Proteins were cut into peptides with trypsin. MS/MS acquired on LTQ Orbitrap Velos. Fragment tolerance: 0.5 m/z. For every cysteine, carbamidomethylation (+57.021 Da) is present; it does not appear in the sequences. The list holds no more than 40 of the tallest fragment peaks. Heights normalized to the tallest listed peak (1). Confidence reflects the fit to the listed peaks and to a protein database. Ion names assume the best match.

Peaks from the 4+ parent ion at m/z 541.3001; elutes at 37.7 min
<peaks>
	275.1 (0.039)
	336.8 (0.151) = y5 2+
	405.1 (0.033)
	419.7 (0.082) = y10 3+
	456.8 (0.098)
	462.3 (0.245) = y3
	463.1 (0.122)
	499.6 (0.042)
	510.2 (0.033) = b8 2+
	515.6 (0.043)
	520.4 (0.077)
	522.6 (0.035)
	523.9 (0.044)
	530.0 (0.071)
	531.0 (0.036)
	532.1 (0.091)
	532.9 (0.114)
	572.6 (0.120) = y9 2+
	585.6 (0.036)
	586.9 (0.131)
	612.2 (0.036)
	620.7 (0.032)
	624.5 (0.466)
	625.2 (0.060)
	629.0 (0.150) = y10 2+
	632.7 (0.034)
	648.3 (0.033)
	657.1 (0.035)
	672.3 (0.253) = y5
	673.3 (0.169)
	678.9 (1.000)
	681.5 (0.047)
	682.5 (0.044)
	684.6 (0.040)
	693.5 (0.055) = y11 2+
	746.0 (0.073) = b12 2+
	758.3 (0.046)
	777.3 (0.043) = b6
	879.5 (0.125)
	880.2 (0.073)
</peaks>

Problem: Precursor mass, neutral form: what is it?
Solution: The calculation (m/z − 1.00728) × 4 returns 2161.171 Da.

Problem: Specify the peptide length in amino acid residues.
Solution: Its length is 17 residues.

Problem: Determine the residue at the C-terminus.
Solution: R = arginine.

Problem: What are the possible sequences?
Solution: EKYIDQELNKTKPIWTR (99%)

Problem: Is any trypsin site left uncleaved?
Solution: Total missed: 2 (after K2 and K10).